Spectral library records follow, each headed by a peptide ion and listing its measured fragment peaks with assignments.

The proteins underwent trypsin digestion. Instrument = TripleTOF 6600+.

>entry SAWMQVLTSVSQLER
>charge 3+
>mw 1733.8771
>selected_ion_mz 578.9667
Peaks
mz 159.076 abund 22 b2,
mz 201.121 abund 22,
mz 236.102 abund 22,
mz 261.085 abund 11,
mz 261.126 abund 11,
mz 355.075 abund 22,
mz 357.069 abund 100,
mz 400.984 abund 33,
mz 406.204 abund 22,
mz 417.250 abund 22 y3,
mz 475.001 abund 89,
mz 496.799 abund 22,
mz 496.853 abund 11,
mz 545.303 abund 33 y4,
mz 563.067 abund 33,
mz 630.327 abund 22,
mz 632.327 abund 44 y5,
mz 651.317 abund 33,
mz 675.315 abund 11,
mz 675.355 abund 11,
mz 685.315 abund 22 b6-H2O,
mz 729.406 abund 22,
mz 731.402 abund 22 y6,
mz 732.419 abund 22,
mz 764.422 abund 25,
mz 816.405 abund 22 b7,
mz 818.437 abund 48 y7,
mz 858.412 abund 67,
mz 859.367 abund 11,
mz 919.500 abund 33,
mz 920.503 abund 44,
mz 927.421 abund 11,
mz 927.477 abund 11,
mz 1136.716 abund 9,
mz 1166.593 abund 9,
mz 1241.698 abund 9 y11-H2O,
mz 1280.584 abund 9,
mz 1374.649 abund 10
END
ID confidence: 99%